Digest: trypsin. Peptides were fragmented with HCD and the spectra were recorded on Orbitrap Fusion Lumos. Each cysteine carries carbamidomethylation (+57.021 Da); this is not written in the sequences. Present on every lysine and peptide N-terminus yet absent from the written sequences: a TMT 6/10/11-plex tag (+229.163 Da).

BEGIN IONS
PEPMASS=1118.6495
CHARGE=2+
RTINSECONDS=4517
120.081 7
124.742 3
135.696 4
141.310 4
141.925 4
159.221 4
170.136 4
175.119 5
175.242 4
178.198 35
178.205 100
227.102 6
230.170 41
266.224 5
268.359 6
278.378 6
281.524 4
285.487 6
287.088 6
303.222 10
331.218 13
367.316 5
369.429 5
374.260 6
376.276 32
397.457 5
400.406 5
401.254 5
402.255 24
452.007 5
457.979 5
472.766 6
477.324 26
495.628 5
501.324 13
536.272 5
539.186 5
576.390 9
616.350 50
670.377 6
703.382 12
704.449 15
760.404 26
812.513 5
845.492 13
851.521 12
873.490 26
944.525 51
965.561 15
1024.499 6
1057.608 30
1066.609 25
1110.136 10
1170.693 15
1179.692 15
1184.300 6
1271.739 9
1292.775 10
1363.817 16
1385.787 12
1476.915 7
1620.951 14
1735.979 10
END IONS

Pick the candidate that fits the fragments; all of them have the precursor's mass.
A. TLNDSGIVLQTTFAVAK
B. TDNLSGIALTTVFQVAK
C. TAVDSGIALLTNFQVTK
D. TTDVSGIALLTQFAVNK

Candidate C, TAVDSGIALLTNFQVTK. Count of matched b and y ions: 4 for A, 4 for B, 24 for C and 3 for D.

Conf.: almost certain
Labelled peaks: immonium F at 120.081, cleaved tag at 230.170, a1 at 303.222, b1 at 331.218, a2 at 374.260, y1 at 376.276, b2 at 402.255, y2 at 477.324, b3 at 501.324, y3 at 576.390, b4 at 616.350, b5 at 703.382, y4 at 704.449, b6 at 760.404, a7 at 845.492, y5 at 851.521, b7 at 873.490, b8 at 944.525, y6 at 965.561, b9 at 1057.608, y7 at 1066.609, precursor-NH3²⁺ at 1110.136, b10 at 1170.693, y8 at 1179.692, b11 at 1271.739, y9 at 1292.775, y10 at 1363.817, b12 at 1385.787, y13 at 1620.951, y14 at 1735.979